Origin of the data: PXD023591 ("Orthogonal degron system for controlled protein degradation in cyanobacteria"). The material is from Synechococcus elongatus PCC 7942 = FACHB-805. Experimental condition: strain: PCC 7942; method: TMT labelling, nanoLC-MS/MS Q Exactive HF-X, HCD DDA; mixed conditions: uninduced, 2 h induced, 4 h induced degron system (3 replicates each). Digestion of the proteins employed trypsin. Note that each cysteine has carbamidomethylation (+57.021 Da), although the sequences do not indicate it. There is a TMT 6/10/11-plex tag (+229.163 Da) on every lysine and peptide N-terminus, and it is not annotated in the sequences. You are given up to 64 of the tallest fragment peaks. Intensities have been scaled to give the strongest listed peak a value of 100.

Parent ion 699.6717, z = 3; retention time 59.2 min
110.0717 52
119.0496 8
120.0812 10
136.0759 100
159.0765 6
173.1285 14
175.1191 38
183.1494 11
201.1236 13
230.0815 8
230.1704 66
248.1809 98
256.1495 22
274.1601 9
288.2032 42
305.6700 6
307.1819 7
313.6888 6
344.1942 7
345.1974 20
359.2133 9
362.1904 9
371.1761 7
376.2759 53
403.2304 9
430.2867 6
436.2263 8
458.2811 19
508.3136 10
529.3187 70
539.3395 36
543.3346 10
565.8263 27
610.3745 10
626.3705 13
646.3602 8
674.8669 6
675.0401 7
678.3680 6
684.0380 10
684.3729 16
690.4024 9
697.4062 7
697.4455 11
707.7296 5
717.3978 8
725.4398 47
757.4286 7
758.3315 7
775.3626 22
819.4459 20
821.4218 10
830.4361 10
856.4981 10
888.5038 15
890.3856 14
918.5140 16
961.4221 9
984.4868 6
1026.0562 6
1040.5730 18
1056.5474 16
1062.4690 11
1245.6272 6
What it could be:
1. DLAPVYM[+15.9949]TADQEDDLR - confident, 99%
Chemical formula: C86[13C]4H142N21[15N]O33S; Theoretical neutral mass: 2095.9935 Da; Precursor mass error: -0.1 ppm; Intensity explained: 44%; Bonds covered: 13 of 15; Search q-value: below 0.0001
Fragment assignments: 136.0759 is imm(Y), 175.1191 is y1, 230.1704 is cleaved tag, 288.2032 is y2, 345.1974 is b1, 403.2304 is y3, 430.2867 is a2, 458.2811 is b2, 529.3187 is b3, 626.3705 is b4, 697.4455 is a5, 725.4398 is b5, 758.3315 is y6-NH3, 775.3626 is y6, 888.5038 is b6, 890.3856 is y7, 961.4221 is y8, 1062.4690 is y9